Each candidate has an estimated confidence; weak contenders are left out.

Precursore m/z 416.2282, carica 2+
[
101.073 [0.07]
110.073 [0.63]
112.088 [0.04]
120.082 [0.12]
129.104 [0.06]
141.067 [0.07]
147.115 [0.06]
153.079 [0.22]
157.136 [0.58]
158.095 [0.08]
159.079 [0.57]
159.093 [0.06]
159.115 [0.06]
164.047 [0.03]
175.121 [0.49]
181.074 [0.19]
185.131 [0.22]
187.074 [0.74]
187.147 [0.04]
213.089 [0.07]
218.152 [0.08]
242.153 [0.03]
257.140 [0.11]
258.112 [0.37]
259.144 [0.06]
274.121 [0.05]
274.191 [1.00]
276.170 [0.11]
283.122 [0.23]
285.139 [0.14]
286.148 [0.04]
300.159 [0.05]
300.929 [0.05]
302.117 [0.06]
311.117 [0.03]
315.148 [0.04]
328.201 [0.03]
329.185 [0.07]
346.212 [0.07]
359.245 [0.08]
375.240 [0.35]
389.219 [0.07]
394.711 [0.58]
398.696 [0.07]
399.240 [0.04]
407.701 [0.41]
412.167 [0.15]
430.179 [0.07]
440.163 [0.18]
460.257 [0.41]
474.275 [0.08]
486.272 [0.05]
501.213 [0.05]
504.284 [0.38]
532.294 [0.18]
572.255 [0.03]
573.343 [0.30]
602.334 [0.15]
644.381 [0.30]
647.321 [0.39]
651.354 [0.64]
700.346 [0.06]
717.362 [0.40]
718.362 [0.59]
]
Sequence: LADWQAK [0.99]
Monoisotopic mass: 830.4287 Da | Precursor mass error: +15.8 ppm | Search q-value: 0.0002 | Order not fixed by the main ion series: none
Identified fragments: y1 at 147.12 | y2 at 218.15 | y3 at 346.21 | y4 at 532.29 | y5 at 647.32 | y6 at 718.36 | b2 at 185.13 | b3 at 300.16 | y1-H2O at 129.10 | y3-H2O at 328.20 | y3-NH3 at 329.19 | y6-H2O at 700.35 | a2 at 157.14 | internal DWQ at 430.18 | internal ADWQ at 501.21 | immonium Q at 101.07 | immonium W at 159.09

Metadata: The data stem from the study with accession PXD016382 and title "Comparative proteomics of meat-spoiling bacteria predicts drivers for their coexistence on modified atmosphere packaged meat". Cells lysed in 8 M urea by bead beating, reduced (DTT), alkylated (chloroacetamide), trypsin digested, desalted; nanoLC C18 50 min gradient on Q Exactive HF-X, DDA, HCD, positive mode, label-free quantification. Experimental condition: material: bacterial cells; medium: meat simulation medium; time: exponential growth phase. The protease here was trypsin. The fragmentation method was HCD, and the measurements were made on Q Exactive HF-X.